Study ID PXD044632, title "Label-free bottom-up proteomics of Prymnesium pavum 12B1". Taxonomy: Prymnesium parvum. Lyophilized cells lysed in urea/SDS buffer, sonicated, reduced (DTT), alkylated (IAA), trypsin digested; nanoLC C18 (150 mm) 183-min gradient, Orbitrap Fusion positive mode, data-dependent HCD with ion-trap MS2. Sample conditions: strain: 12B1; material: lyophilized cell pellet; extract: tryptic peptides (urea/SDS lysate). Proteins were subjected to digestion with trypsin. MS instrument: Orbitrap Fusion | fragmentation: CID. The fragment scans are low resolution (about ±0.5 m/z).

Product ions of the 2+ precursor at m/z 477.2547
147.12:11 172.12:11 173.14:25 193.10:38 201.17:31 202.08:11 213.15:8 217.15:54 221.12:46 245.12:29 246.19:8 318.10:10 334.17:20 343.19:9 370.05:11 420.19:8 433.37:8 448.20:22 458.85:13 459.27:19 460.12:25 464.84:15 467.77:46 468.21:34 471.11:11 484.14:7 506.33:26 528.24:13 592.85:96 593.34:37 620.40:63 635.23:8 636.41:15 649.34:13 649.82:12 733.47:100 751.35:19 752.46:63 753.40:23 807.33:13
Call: GYLNPYVK
Confidence in the match: 99%
Also possible: none found
Mods: none
Chemical formula: C46H68N10O12
Explained intensity: 40%
Bonds covered: 5 of 7
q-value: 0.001
From protein: Protein transport protein SEC24 (AB1Y20_009901, A0AB34K270)
Protein positions: 219-226
Species: Prymnesium parvum
Measured neutral mass: 952.495 Da
What each peak is: y6 733.47, y5 620.40, b2 221.12, prec-H2O 2+ 467.77, a2 193.10, y4 506.33, b4 448.20, b3 334.17, b5-NH3 528.24, b7 807.33, y1 147.12, y2 246.19, a4 420.19